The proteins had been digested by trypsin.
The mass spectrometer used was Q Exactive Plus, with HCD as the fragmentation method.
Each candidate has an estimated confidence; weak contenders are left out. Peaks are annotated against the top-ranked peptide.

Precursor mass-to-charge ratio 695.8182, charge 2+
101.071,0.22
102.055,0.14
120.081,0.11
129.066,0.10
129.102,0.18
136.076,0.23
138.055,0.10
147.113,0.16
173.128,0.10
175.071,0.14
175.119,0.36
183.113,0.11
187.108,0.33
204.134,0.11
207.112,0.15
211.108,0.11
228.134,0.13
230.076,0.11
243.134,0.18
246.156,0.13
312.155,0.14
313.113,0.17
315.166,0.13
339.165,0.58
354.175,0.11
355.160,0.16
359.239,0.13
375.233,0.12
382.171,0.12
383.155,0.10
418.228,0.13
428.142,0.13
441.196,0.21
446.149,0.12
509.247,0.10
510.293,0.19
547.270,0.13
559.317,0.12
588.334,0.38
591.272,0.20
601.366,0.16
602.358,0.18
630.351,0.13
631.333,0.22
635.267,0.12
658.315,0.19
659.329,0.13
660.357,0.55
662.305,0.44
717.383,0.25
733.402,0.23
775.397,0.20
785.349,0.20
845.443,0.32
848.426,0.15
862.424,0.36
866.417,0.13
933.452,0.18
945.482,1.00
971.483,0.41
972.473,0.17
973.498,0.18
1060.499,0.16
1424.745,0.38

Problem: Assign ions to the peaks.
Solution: 175.12: y1+, 375.23: y3+, 602.36: y5+, 733.40: y6+, 848.43: y7+, 945.48: y8+, 1060.50: y9+, 230.08: b3+, 446.15: b5+, 313.11: b4-H2O+, 428.14: b5-H2O+, 315.17: internal NLS

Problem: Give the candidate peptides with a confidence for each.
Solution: N[+0.9840]GGTDPDMNLSLR, 98%

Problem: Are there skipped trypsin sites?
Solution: No, none.

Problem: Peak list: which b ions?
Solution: b3 and b5.